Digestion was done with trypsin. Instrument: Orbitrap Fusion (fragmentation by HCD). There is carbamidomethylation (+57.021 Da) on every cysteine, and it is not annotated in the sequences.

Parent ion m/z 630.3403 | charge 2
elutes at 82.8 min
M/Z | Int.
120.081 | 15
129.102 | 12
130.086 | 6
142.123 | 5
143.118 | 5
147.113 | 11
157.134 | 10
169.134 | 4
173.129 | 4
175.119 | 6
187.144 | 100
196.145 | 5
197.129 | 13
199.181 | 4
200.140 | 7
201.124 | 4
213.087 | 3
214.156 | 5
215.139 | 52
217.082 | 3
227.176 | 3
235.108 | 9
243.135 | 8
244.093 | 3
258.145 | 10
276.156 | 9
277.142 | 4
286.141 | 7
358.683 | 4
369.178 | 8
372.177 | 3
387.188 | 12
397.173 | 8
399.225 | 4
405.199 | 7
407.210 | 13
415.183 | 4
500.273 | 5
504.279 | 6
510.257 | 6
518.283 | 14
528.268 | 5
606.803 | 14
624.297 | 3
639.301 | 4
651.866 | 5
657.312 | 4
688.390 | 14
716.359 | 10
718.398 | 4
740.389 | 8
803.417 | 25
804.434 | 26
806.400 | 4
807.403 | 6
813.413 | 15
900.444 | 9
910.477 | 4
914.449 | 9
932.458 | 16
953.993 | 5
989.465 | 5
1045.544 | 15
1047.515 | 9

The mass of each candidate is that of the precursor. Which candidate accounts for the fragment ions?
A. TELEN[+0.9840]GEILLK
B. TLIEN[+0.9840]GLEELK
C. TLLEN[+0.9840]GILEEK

C (TLLEN[+0.9840]GILEEK).

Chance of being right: 99%
Peaks accounted for: 129.102 y1-H2O, 130.086 y1-NH3, 147.113 y1, 187.144 a2, 197.129 b2-H2O, 199.181 internal-LL-CO, 215.139 b2, 227.176 internal-LL, 243.135 internal-LE, 258.145 y2-H2O, 276.156 y2, 286.141 internal-N[+0.9840]GI, 372.177 internal-LEE, 387.188 y3-H2O, 399.225 internal-N[+0.9840]GIL, 405.199 y3, 415.183 internal-LEN[+0.9840]G, 500.273 y4-H2O, 518.283 y4, 688.390 y6, 803.417 y7, 914.449 y8-H2O, 932.458 y8, 1045.544 y9